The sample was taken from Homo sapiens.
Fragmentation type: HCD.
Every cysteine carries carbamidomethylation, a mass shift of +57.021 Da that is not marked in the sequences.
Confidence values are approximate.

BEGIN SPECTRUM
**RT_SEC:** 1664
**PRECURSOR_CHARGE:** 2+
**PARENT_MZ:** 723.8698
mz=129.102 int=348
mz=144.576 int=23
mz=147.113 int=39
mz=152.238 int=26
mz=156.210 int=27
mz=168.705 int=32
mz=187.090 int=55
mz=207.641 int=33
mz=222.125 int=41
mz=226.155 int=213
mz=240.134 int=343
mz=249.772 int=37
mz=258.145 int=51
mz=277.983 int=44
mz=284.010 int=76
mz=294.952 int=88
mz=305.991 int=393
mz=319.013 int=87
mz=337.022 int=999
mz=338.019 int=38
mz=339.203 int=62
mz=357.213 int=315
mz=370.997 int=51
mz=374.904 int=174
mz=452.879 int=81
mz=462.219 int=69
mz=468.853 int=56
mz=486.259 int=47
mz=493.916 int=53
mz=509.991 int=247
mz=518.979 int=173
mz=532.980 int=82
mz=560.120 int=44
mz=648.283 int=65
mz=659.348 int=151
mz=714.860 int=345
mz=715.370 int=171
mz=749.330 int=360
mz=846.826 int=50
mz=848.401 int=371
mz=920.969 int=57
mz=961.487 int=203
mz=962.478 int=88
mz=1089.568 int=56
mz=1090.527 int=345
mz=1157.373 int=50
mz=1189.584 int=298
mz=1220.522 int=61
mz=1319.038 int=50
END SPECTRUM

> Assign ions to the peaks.
y1 at 147.113; y4 at 462.219; y6 at 648.283; y7 at 749.330; y8 at 848.401; y9 at 961.487; y10 at 1090.527; y11 at 1189.584; y12++ at 659.348; b2 at 258.145; b3 at 357.213; b4 at 486.259; y1-H2O at 129.102; b2-H2O at 240.134; b3-H2O at 339.203; parent-H2O++ at 714.860

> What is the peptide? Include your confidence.
EKVELVTGEEGEK
Est. probability: 99%

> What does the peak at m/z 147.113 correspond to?
The ion y1 gives the peak at m/z 147.113; it corresponds to the last residue (K), charge 1+.